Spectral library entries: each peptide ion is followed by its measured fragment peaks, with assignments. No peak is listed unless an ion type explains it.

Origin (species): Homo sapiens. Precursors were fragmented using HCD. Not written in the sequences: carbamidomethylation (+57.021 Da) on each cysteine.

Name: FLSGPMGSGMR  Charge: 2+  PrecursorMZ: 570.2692
	m=120.081 i=1000 (F immonium)
	m=127.086 i=20 (int. GP-CO)
	m=155.081 i=41 (int. GP)
	m=173.129 i=68 (int. LS-CO)
	m=175.119 i=69 (y(1))
	m=201.123 i=50 (int. LS)
	m=233.164 i=648 (a(2))
	m=242.112 i=22 (int. SGP)
	m=261.159 i=181 (b(2))
	m=368.165 i=154 (y(7)^2)
	m=396.677 i=22 (y(8)^2)
	m=431.186 i=14 (y(9)-H2O^2)
	m=450.209 i=35 (y(4))
	m=490.211 i=14 (y(5)-NH3)
	m=507.233 i=197 (y(5))
	m=638.272 i=75 (y(6))
	m=718.302 i=13 (y(7)-NH3)
	m=735.320 i=196 (y(7))
	m=792.345 i=224 (y(8))
	m=861.371 i=40 (y(9)-H2O)
	m=879.377 i=873 (y(9))
	m=992.461 i=57 (y(10))
Confidence: very strong

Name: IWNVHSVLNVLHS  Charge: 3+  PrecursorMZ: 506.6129
	m=110.071 i=1000 (H immonium)
	m=159.091 i=271 (W immonium)
	m=223.155 i=23 (int. LH-CO)
	m=225.098 i=236 (y(2)-H2O)
	m=237.134 i=53 (int. VH)
	m=243.108 i=621 (y(2))
	m=251.149 i=51 (int. LH)
	m=272.175 i=271 (a(2))
	m=300.170 i=110 (b(2))
	m=301.130 i=166 (int. WN)
	m=338.180 i=32 (y(3)-H2O)
	m=351.175 i=56 (int. NVH)
	m=356.191 i=114 (y(3))
	m=369.187 i=30 (b(6)^2)
	m=494.270 i=90 (y(9)-H2O^2)
	m=503.278 i=150 (y(9)^2)
	m=552.808 i=27 (y(10)^2)
	m=569.299 i=55 (y(5))
	m=600.823 i=29 (y(11)-H2O^2)
	m=609.831 i=127 (y(11)^2)
	m=650.352 i=103 (b(5))
	m=682.387 i=109 (y(6))
	m=693.872 i=49 (y(12)-H2O^2)
	m=694.365 i=111 (y(12)-NH3^2)
	m=702.870 i=222 (y(12)^2)
	m=703.371 i=233 (y(12)^2+i)
	m=763.441 i=62 (y(7)-H2O)
	m=781.455 i=58 (y(7))
	m=868.478 i=122 (y(8))
	m=1005.548 i=136 (y(9))
	m=1162.638 i=105 (b(10))
Confidence: very strong